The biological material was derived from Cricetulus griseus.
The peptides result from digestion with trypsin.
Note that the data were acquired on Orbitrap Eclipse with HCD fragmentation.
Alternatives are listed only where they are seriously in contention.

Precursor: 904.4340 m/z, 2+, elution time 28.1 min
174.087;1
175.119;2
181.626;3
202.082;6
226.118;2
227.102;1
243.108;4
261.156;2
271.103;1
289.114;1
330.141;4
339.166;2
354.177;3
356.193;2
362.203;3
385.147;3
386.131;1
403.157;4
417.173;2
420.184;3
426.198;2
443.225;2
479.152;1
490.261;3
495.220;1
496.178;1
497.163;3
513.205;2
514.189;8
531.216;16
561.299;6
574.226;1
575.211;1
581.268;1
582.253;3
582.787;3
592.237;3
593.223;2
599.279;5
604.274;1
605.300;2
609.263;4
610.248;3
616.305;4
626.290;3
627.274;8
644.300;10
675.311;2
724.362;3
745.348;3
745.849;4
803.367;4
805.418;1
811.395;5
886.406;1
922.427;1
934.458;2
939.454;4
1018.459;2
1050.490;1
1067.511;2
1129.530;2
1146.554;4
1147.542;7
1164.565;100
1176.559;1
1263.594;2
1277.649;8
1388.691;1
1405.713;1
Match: NSSNQIPQQSYAQTNK
Reliability: 0.99
Elemental formula: C74H118N24O29 | Intensity explained: 79% | Bonds covered: 13 of 15 | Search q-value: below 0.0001 | Order taken from the database: N1-S2, N15-K16
What each peak is:
mz,ion
174.087,a2
202.082,b2
226.118,internal PQ
243.108,internal NQ
261.156,y2
271.103,b3-H2O
289.114,b3
330.141,internal SNQ
354.177,internal PQQ
356.193,internal NQI
362.203,y3
385.147,b4-H2O
386.131,b4-NH3
403.157,b4
417.173,internal SSNQ
443.225,internal SNQI
490.261,y4
513.205,b5-H2O
514.189,b5-NH3
531.216,b5
561.299,y5
582.787,y10++
604.274,internal PQQSY
616.305,a6
626.290,b6-H2O
627.274,b6-NH3
644.300,b6
675.311,internal PQQSYA
724.362,y6
811.395,y7
922.427,y8-NH3
939.454,y8
1050.490,y9-NH3
1067.511,y9
1146.554,y10-H2O
1147.542,y10-NH3
1164.565,y10
1277.649,y11
1388.691,y12-NH3
1405.713,y12
Likely co-fragmented peptide: MADPESNQETVNSSAAR (2+), giving y1 175.119, y6 605.300, y8 805.418, y9 934.458, y11 1176.559, y12 1263.594